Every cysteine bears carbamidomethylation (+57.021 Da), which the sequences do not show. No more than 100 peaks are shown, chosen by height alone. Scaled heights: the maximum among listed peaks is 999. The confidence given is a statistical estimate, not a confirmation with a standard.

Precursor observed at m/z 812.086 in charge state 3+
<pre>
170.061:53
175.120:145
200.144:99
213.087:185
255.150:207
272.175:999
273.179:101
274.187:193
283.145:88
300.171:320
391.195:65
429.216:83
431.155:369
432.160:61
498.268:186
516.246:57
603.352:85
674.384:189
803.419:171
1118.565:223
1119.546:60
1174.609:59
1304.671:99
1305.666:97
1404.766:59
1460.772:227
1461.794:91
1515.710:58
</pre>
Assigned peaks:
- 175.120: y1
- 391.195: y3
- 603.352: y5
- 674.384: y6
- 803.419: y7
- 1118.565: y10
- 1304.671: y12
- 1460.772: y14
- 300.171: b2
- 429.216: b3
- 516.246: b9++
- 272.175: a2
- 213.087: PD internal
- 273.179: a2 M+1
- 1305.666: y12 M+1
Top candidate: WIEPDPVHGVSVTDVEAVLSER (90%)
Modifications: none; Elemental formula: C108H168N28O36; Theoretical neutral mass: 2433.2176 Da; Explained intensity: 66%; Cleavages seen: 11 of 21; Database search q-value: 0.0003; Measured neutral mass: 2433.236 Da; Residues whose order the peaks leave open: W1-I2, P4-H8, S11-V12, T13-V15, V18-L19, S20-E21

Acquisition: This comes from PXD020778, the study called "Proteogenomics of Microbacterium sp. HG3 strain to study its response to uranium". The sample analysed here came from Microbacterium sp. The peptides result from digestion with trypsin. Analysis was carried out on Q Exactive HF.